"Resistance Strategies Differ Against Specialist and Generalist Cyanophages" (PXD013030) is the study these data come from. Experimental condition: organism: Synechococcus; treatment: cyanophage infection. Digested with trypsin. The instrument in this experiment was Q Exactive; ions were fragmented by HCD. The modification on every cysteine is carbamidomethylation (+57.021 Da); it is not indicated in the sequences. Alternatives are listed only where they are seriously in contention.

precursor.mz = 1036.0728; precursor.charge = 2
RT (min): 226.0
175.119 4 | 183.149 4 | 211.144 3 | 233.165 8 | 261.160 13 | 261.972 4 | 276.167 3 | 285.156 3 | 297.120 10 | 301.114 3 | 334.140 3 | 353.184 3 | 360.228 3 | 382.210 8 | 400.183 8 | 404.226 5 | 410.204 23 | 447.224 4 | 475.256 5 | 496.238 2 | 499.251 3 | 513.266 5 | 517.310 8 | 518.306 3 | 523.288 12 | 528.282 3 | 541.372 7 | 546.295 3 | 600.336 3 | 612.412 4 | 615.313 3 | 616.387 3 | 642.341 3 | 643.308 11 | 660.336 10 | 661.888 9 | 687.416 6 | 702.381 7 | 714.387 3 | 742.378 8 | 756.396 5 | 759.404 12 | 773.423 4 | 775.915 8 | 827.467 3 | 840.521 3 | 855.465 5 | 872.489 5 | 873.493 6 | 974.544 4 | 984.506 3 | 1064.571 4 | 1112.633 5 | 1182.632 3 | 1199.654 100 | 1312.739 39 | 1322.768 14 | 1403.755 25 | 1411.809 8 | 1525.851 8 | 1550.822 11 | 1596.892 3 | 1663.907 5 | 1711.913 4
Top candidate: FLVDANVLPQTWAVLQTR, almost certain
Error: +2.3 ppm
Backbone bonds with an ion: 14 of 17
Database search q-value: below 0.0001
Neutral mass: 2070.131 Da
Residues the ladder does not order: F1-L2, P9-Q10, A13-V14
Identified fragments:
175.119 4 [y1] | 183.149 4 [int. LP-CO] | 211.144 3 [int. LP] | 233.165 8 [a2] | 261.160 13 [b2] | 261.972 4 [unassigned] | 276.167 3 [y2] | 285.156 3 [int. ANV] | 297.120 10 [unassigned] | 301.114 3 [int. DAN] | 334.140 3 [unassigned] | 353.184 3 [unassigned] | 360.228 3 [b3] | 382.210 8 [unassigned] | 400.183 8 [int. VDAN] | 404.226 5 [y3] | 410.204 23 [unassigned] | 447.224 4 [unassigned] | 475.256 5 [b4] | 496.238 2 [unassigned] | 499.251 3 [unassigned] | 513.266 5 [unassigned] | 517.310 8 [y4] | 518.306 3 [unassigned] | 523.288 12 [unassigned] | 528.282 3 [b5-H2O] | 541.372 7 [unassigned] | 546.295 3 [b5] | 600.336 3 [y10^2] | 612.412 4 [unassigned] | 615.313 3 [unassigned] | 616.387 3 [unassigned] | 642.341 3 [unassigned] | 643.308 11 [b6-NH3] | 660.336 10 [b6] | 661.888 9 [unassigned] | 687.416 6 [y6] | 702.381 7 [unassigned] | 714.387 3 [unassigned] | 742.378 8 [b7-NH3] | 756.396 5 [unassigned] | 759.404 12 [b7] | 773.423 4 [unassigned] | 775.915 8 [unassigned] | 827.467 3 [unassigned] | 840.521 3 [unassigned] | 855.465 5 [b8-NH3] | 872.489 5 [b8] | 873.493 6 [y7] | 974.544 4 [y8] | 984.506 3 [unassigned] | 1064.571 4 [unassigned] | 1112.633 5 [unassigned] | 1182.632 3 [y10-NH3] | 1199.654 100 [y10] | 1312.739 39 [y11] | 1322.768 14 [unassigned] | 1403.755 25 [unassigned] | 1411.809 8 [y12] | 1525.851 8 [y13] | 1550.822 11 [unassigned] | 1596.892 3 [y14] | 1663.907 5 [unassigned] | 1711.913 4 [y15]